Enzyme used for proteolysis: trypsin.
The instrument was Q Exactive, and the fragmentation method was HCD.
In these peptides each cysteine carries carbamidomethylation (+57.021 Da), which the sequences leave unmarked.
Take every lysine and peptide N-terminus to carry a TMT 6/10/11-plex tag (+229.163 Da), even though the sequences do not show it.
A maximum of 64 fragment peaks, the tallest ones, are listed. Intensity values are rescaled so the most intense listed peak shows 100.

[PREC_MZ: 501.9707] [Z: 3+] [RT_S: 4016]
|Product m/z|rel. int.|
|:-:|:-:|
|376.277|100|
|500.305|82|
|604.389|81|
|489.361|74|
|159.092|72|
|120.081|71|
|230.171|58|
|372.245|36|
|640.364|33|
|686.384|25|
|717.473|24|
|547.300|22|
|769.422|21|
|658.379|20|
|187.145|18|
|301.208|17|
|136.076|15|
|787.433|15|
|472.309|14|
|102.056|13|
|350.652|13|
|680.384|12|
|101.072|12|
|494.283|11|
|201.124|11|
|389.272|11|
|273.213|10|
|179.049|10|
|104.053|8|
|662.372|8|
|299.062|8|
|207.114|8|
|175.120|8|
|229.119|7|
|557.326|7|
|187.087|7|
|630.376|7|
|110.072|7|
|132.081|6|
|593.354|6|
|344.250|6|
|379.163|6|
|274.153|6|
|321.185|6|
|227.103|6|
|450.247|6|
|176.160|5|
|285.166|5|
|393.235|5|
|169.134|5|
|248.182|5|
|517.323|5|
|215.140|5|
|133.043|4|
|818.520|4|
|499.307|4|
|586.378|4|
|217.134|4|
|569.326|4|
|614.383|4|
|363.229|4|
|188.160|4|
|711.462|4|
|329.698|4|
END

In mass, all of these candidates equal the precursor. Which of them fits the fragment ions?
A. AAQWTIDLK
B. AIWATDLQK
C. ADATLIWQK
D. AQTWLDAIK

A, peptide AAQWTIDLK.

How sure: confident
Annotated peaks:
y1 376.277
b3 500.305
y3 604.389
y2 489.361
imm W 159.092
tag ion 230.171
b2 372.245
b4 686.384
y4 717.473
b5-H2O 769.422
internal-TI-CO 187.145
b1 301.208
b5 787.433
a3 472.309
imm Q 101.072
internal-ID-CO 201.124
a1 273.213
internal-ID 229.119
a2 344.250
internal-TI 215.140
y5 818.520
y3-H2O 586.378